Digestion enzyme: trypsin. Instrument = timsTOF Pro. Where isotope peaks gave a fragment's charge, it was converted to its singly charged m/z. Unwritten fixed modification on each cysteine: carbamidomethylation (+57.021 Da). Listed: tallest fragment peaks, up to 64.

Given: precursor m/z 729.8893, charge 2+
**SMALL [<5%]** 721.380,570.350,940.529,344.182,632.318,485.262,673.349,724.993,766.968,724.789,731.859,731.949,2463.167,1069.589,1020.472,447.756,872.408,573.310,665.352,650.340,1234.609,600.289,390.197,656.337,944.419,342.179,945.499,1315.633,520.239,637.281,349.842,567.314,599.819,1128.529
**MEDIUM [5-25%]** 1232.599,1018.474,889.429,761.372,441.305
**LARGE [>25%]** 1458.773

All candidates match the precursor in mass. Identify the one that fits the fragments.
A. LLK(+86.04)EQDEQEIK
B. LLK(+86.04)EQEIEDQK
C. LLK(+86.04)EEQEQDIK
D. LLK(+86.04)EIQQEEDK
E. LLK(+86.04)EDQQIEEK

B. Totals of matched b and y ions: 8 for A, 11 for B, 8 for C, 6 for D and 6 for E.

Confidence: 90%
Peak identities: 1458.773 is p, 1232.599 is y(9), 1018.474 is y(8), 889.429 is y(7), 761.372 is y(6), 441.305 is b(3), 721.380 is p-NH3 2+, 570.350 is b(4), 940.529 is b(7), 632.318 is y(5), 673.349 is y(10) 2+, 1069.589 is b(8), 872.408 is y(7)-NH3, 390.197 is y(3)